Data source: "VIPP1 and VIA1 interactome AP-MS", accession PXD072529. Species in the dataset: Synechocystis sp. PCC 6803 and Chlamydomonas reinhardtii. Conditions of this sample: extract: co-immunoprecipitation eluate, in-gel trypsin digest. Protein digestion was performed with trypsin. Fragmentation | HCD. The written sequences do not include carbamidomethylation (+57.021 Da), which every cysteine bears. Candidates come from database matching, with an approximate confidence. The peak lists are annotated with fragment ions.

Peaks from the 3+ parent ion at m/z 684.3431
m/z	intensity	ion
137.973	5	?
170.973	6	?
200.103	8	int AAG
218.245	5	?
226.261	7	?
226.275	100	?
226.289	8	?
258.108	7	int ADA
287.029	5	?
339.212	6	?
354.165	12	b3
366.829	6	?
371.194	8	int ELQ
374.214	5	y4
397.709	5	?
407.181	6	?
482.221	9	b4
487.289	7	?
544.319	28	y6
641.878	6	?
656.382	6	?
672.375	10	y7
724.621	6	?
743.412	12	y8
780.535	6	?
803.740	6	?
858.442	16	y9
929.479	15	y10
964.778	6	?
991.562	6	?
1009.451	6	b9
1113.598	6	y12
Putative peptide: [Gln->pyro-Glu]-QELQEAQQALADAQGLAAGR, 99%
Formula: C85H139N27O32
Monoisotopic mass: 2050.0079 Da
Cleavages seen: 10 of 19
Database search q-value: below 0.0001
Observed mass: 2050.007 Da